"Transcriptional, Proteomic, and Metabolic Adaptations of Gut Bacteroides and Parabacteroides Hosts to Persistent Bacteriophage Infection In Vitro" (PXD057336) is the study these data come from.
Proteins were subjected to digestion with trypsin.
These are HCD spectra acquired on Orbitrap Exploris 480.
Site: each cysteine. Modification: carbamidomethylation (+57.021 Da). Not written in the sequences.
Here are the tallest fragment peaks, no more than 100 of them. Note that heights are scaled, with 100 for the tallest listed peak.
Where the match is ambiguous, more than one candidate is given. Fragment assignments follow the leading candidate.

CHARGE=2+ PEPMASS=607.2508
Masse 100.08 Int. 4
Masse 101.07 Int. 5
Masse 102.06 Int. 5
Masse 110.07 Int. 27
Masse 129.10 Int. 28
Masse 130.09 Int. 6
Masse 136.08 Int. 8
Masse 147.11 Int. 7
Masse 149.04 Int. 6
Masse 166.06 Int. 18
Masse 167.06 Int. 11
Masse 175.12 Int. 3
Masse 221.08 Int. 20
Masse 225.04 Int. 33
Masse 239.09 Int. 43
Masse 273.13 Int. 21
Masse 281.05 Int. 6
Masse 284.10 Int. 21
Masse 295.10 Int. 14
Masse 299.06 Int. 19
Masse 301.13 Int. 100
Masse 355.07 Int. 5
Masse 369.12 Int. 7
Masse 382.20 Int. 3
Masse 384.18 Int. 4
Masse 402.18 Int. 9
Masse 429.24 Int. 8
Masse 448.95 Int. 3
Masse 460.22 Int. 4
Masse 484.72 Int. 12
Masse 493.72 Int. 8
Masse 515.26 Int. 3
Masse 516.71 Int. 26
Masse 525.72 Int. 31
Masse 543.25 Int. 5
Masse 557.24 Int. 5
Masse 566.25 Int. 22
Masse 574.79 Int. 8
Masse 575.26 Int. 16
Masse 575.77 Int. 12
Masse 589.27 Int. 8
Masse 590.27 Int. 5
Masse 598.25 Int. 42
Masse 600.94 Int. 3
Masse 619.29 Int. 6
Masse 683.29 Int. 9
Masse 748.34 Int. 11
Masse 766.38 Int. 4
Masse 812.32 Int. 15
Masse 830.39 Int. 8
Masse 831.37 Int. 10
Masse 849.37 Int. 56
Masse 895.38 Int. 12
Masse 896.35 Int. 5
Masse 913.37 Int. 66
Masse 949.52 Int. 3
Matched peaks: immonium E 102.06, immonium H 110.07, immonium Y 136.08, y1 175.12, a2 273.13, b2 301.13, b3 402.18, y8-CH4SO(2+) 493.72, y8-H2O(2+) 516.71, y8(2+) 525.72, precursor-H2O(2+) 598.25, y5 683.29, y6 812.32, y7-CH4SO 849.37, y7-H2O 895.38, y7-NH3 896.35, y7 913.37
Possible identities:
- YHTETEM[Oxidation]MR - 50%
- YHTETEMM[Oxidation]R - 45%
Measured neutral mass: 1212.487 Da